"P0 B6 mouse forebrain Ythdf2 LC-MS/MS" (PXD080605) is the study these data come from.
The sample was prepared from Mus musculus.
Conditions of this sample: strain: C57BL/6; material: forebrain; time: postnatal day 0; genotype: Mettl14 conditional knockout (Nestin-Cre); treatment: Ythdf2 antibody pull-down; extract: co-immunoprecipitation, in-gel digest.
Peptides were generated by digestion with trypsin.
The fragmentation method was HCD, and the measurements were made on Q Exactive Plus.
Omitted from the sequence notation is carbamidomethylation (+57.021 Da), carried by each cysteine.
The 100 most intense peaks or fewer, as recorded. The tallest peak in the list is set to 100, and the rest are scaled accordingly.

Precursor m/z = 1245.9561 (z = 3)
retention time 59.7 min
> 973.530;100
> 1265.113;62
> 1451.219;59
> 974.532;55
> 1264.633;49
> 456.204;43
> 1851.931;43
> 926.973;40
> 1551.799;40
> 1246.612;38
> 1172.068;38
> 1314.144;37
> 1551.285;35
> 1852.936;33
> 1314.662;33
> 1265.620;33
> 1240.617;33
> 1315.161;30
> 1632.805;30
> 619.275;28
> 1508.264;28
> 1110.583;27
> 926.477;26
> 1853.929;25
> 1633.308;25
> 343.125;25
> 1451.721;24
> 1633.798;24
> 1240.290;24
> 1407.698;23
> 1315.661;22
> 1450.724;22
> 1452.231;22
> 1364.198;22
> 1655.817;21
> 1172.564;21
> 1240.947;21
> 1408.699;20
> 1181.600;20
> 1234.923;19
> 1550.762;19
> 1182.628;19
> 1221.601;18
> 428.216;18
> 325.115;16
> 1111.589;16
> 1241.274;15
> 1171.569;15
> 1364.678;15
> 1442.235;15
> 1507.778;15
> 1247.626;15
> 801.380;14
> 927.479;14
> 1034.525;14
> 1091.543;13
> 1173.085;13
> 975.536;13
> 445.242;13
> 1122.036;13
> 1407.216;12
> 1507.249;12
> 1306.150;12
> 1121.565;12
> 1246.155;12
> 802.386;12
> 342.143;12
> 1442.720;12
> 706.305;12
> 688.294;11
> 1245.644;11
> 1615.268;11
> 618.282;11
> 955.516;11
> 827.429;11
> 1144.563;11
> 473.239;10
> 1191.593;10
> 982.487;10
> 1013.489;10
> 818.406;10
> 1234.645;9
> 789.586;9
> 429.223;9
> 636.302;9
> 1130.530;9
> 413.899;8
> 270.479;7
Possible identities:
1) QSSGLYSLSSVVSVTSSSQPVTCNVAHPATNTKVDK (probable)
Modifications: only the fixed ones
Molecular formula: C157H259N45O58S
Calculated monoisotopic mass: 3734.8421 Da
Bond coverage: 12 of 35
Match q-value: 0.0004
Order taken from the database: Q1-L5, S10-V11, S13-V14, T15-Q19, P20-V21, T22-A26, P28-K36
Annotation:
- 973.530: y9
- 1110.583: y10
- 1655.817: y15
- 1851.931: y17
- 926.477: y17^2
- 1171.569: y22^2
- 1264.633: y24^2
- 1314.144: y25^2
- 1407.216: y27^2
- 1450.724: y28^2
- 1507.249: y29^2
- 1550.762: y30^2
- 473.239: b5
- 636.302: b6
- 955.516: y9-18
- 1442.235: y28-17^2
- 342.143: b4-18
- 343.125: b4-17
- 456.204: b5-17
- 618.282: b6-18
- 619.275: b6-17
- 706.305: b7-17
- 818.406: b8-18
- 1091.543: b11-18
- 1191.593: b12-17
- 1615.268: b32-18^2
- 445.242: a5
- 1240.290: precursor-17^3
- 926.973: y17^2 iso1
- 927.479: y17^2 iso2
- 974.532: y9 iso1
- 975.536: y9 iso2
- 1111.589: y10 iso1
- 1172.068: y22^2 iso1
- 1172.564: y22^2 iso2
- 1240.617: precursor-17^3 iso1
- 1240.947: precursor-17^3 iso2
- 1241.274: precursor-17^3 iso3
- 1451.219: y28^2 iso1
- 1451.721: y28^2 iso2
- 1452.231: y28^2 iso3
- 1852.936: y17 iso1
- 1853.929: y17 iso2